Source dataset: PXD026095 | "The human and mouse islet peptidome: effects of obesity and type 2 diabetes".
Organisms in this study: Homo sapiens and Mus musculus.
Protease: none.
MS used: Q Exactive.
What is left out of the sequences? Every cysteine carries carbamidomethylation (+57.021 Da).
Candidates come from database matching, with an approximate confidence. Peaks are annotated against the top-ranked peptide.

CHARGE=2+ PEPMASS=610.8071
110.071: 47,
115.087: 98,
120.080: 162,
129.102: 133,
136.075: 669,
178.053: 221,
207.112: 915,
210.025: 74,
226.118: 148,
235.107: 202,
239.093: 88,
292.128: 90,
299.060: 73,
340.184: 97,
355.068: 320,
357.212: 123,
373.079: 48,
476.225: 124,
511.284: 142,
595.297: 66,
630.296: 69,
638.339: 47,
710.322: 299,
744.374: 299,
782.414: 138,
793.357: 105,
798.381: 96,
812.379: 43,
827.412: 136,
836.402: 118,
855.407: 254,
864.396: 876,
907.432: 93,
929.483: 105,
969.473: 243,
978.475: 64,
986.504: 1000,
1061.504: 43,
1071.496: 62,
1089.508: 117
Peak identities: 986.504 (y9+) | 207.112 (a2+) | 864.396 (b8+) | 136.075 (imm. Y) | 710.322 (b6+) | 969.473 (y9-NH3+) | 235.107 (b2+) | 120.080 (imm. F) | 226.118 (int(PQ)) | 511.284 (y5+) | 782.414 (y7+) | 476.225 (int(GFRD)) | 357.212 (y3+) | 836.402 (a8+) | 1089.508 (b10+) | 929.483 (y8+) | 340.184 (y3-NH3+) | 292.128 (b3+) | 595.297 (b5+) | 1071.496 (b10-H2O+)
Candidate sequences:
1) AYGFRDPGPQL (highly likely)
Modified residues: none
Monoisotopic mass: 1219.5986 Da
Mass error: +0.9 ppm
Bond coverage: 7 of 10
Residues the ladder does not order: A1-Y2, P7-G8, P9-Q10